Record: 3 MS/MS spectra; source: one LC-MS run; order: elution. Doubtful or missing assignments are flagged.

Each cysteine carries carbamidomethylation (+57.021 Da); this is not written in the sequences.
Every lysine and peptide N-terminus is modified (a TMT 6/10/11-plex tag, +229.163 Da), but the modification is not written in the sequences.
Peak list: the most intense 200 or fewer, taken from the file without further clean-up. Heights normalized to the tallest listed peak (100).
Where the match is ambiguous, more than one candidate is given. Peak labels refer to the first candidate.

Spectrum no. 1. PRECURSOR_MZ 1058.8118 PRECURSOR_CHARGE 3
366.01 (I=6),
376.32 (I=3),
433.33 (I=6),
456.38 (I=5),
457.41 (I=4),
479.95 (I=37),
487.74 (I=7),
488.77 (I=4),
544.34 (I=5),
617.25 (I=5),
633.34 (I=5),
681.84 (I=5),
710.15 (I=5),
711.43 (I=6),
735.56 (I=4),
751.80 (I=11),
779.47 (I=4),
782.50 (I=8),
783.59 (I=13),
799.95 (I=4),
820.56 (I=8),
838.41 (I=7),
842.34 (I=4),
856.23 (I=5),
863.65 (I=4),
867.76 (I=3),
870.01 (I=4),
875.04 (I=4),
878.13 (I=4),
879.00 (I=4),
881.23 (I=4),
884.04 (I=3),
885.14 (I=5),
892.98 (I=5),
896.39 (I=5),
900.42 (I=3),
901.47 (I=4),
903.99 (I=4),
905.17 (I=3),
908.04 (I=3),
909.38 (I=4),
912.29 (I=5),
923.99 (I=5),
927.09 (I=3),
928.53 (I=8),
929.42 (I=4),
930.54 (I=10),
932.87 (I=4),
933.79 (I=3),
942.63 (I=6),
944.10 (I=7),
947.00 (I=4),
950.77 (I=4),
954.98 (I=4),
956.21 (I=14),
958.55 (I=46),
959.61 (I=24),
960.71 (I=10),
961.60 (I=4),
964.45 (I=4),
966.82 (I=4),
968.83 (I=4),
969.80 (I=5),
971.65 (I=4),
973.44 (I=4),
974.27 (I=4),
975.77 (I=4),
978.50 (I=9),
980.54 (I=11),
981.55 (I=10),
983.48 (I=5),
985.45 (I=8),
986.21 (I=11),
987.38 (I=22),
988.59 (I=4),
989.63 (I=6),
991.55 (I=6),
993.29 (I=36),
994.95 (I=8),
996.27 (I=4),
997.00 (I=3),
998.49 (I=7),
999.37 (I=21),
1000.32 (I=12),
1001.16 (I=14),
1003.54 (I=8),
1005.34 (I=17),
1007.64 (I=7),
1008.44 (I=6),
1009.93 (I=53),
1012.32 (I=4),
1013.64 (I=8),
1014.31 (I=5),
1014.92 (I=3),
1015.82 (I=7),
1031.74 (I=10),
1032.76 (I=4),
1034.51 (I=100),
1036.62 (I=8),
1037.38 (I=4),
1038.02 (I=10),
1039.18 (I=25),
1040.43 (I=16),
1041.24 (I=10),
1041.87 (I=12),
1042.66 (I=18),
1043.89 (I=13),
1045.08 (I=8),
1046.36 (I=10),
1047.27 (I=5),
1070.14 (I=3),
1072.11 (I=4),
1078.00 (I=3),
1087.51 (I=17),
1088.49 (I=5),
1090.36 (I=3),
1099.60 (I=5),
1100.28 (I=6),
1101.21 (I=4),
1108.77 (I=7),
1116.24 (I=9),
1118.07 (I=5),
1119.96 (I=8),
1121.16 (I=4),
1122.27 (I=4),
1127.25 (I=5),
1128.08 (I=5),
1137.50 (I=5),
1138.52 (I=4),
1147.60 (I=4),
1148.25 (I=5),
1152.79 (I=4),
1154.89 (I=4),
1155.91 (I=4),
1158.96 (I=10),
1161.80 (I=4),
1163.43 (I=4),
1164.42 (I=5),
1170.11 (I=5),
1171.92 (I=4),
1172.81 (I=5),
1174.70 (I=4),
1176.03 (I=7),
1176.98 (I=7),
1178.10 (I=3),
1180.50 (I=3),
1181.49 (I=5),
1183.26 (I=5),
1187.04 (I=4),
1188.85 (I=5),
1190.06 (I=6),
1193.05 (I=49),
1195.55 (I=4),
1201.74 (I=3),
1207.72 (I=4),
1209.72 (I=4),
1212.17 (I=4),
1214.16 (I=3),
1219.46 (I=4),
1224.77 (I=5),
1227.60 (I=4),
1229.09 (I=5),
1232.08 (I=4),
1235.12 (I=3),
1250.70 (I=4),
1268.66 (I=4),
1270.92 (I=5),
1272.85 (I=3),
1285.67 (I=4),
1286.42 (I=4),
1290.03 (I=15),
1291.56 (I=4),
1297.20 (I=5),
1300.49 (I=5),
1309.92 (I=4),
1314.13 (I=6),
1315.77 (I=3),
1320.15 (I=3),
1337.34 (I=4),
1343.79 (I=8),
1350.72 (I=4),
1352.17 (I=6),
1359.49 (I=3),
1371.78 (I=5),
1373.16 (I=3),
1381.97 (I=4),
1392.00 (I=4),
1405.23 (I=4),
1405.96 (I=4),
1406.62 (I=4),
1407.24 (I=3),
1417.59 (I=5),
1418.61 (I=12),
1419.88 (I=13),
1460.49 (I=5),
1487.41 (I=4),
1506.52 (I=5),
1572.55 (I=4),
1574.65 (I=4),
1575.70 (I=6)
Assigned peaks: y1 376.32; y2 433.33; y4 633.34; y7 958.55; y7^2 479.95; y8 1087.51; y12^2 751.80; b6 1040.43; b15^2 987.38; b15-H2O^2 978.50; b16-H3PO4^2 994.95; b6 13C 1041.24; y8 13C 1088.49
ID: EES[Phospho]PQCSENQSSPM[Oxidation]GLEPPMSLGK isolated at M+1, probability 40%; else EESPQCSENQSS[Phospho]PM[Oxidation]GLEPPMSLGK isolated at M+1, probability 40%; else EESPQCSENQS[Phospho]SPM[Oxidation]GLEPPMSLGK isolated at M+1, probability 10%
Positional isomers that this scan does not fully resolve.

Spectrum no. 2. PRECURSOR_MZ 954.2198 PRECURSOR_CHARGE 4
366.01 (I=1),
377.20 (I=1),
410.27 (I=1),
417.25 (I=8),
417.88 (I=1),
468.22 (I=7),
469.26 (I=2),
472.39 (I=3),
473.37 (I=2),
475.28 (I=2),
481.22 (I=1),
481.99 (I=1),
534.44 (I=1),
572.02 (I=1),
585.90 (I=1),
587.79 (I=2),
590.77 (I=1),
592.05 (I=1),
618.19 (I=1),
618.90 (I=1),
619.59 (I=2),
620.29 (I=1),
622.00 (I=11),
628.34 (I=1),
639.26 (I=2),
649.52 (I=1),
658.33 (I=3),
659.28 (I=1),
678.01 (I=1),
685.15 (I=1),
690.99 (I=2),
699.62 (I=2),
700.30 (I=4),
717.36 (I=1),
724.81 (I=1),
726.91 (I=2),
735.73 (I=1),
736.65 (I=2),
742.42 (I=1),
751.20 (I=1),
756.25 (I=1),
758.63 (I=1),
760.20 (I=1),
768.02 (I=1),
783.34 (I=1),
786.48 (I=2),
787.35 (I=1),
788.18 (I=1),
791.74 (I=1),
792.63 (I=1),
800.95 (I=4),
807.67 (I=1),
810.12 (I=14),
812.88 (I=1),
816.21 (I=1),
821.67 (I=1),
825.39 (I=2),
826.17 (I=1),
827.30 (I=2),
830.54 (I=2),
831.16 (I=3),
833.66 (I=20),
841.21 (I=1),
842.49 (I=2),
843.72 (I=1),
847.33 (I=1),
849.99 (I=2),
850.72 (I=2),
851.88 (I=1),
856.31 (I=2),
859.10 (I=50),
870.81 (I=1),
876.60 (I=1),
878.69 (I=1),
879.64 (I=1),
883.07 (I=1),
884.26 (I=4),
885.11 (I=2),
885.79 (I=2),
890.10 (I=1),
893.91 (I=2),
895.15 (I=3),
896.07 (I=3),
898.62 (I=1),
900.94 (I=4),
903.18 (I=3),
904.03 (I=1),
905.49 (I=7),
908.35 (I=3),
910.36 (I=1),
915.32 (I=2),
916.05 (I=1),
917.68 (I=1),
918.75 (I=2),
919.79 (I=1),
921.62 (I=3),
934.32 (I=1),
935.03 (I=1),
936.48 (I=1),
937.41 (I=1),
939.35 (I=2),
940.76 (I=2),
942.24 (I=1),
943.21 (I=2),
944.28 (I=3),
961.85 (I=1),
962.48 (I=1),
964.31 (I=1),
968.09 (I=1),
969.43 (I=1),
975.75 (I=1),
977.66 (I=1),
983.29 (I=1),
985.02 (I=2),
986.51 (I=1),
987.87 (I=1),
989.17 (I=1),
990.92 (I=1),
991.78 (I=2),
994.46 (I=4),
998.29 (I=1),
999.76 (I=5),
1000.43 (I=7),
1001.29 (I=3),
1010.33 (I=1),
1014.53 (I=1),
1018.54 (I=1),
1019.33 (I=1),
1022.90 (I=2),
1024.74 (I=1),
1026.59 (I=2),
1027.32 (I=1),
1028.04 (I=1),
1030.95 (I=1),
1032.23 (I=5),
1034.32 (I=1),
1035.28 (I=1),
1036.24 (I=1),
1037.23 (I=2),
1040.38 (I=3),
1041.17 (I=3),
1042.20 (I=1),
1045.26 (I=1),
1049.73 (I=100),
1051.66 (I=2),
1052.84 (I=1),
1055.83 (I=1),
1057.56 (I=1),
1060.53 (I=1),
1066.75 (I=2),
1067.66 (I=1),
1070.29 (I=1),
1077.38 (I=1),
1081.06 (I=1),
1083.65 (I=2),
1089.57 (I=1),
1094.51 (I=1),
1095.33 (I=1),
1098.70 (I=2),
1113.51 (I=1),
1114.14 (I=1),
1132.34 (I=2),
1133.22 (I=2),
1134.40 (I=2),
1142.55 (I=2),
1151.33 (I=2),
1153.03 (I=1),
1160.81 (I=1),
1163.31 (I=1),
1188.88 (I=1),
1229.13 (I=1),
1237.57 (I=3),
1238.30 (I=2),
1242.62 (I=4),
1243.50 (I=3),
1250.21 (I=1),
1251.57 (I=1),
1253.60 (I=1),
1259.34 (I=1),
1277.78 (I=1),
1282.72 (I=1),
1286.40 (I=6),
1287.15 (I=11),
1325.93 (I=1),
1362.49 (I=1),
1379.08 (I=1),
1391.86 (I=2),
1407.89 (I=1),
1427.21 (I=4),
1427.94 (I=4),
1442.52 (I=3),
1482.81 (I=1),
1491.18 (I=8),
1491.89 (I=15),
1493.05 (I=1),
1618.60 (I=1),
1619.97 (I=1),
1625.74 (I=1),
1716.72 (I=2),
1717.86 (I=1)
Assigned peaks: y4 468.22; y7 833.66; y7^2 417.25; y11 1242.62; y11^2 622.00; y15^2 859.10; y16^2 908.35; b11^2 700.30; b18^2 1049.73; b25^2 1427.21; y15-H3PO4^2 810.12; b5-H2O 639.26; b14-H3PO4^2 800.95; b22-H3PO4^2 1237.57; b26-H3PO4^2 1442.52; y4 13C 469.26; y11 13C 1243.50
ID: GSVPSPS[Phospho]PRPQALDATQVPS[Phospho]PLPLAQPST[Phospho]PPVR, probability 50%; else GSVPS[Phospho]PSPRPQALDATQVPS[Phospho]PLPLAQPST[Phospho]PPVR, probability 25%; else GSVPSPS[Phospho]PRPQALDATQVPS[Phospho]PLPLAQPS[Phospho]TPPVR, probability 15%; else GSVPS[Phospho]PSPRPQALDATQVPS[Phospho]PLPLAQPS[Phospho]TPPVR, probability 5%
Positional isomers that this scan does not fully resolve.

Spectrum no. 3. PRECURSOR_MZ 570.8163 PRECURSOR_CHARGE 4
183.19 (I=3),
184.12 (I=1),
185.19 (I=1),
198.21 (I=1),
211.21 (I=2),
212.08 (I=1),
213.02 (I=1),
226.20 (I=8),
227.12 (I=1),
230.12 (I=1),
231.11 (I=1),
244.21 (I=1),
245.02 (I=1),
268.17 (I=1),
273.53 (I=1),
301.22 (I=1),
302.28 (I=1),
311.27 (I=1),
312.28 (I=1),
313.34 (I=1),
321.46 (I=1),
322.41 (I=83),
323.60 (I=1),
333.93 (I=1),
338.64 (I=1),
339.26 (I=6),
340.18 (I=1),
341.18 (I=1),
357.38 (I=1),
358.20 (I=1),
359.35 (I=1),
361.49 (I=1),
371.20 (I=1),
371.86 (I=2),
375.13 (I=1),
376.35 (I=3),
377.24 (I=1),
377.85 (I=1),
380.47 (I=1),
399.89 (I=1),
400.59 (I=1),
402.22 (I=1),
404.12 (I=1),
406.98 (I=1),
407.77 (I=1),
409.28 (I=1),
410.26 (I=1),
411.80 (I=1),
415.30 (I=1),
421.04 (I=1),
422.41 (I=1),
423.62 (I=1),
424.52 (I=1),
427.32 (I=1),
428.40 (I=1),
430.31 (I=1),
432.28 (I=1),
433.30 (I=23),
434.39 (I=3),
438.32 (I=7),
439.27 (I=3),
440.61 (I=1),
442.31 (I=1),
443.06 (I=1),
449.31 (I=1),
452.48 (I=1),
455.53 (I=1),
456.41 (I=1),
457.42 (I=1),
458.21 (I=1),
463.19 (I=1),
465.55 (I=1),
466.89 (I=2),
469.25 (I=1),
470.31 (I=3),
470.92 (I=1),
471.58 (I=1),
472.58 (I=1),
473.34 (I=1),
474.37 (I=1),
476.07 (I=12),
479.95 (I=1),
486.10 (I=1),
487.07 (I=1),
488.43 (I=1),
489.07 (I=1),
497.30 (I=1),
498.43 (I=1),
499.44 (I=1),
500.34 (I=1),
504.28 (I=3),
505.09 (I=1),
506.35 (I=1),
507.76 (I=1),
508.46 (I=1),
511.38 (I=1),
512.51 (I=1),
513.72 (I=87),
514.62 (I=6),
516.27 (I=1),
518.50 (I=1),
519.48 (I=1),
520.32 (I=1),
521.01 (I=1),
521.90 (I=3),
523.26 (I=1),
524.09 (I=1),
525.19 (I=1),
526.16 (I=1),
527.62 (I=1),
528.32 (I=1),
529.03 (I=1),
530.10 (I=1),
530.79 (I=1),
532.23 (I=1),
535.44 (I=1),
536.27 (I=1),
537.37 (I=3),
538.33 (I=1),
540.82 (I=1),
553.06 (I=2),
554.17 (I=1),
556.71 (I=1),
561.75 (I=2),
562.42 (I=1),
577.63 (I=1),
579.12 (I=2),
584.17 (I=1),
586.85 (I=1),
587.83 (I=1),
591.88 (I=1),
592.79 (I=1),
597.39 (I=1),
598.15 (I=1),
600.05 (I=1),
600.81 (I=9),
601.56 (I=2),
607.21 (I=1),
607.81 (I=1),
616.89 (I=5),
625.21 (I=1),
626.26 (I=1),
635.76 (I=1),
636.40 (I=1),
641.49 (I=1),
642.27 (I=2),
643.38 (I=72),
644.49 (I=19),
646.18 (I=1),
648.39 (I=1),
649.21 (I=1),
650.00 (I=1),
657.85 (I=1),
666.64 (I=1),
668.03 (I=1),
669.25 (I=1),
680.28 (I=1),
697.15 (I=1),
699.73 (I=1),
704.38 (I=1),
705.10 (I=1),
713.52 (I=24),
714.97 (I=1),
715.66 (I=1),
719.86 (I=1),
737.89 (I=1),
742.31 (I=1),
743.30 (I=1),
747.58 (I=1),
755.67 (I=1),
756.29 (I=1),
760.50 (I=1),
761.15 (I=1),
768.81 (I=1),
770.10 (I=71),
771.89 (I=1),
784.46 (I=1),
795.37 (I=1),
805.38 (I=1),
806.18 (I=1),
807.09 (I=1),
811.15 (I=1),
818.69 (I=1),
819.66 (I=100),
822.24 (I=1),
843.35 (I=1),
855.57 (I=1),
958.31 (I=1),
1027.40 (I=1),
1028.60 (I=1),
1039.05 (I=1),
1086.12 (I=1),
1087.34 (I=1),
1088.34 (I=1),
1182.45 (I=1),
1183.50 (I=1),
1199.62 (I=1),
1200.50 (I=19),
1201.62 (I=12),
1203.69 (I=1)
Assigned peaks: y1 376.35; y2 433.30; y4 643.38; y4^2 322.41; y5^2 371.86; b9 1200.50; b9^2 600.81; b11^2 713.52; b12^2 770.10; b13^2 819.66; y1 13C 377.24; y2 13C 434.39; y4 13C 644.49; b9 13C 1201.62
ID: ATNES[Dehydrated]EDEIPQLVPIGK, probability 25%

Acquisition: Sampled organism(s): Homo sapiens. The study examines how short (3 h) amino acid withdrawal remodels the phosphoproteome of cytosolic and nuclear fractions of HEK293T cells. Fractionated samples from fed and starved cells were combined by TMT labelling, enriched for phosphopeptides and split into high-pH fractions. Experimental condition: strain: HEK293T; material: cells; extract: phosphopeptide enrichment (Fe-NTA); fraction: 5. enzyme=trypsin. Fragment spectra were generated by CID and measured on Orbitrap Fusion Lumos. MS2 resolution: low (0.5 m/z tolerance).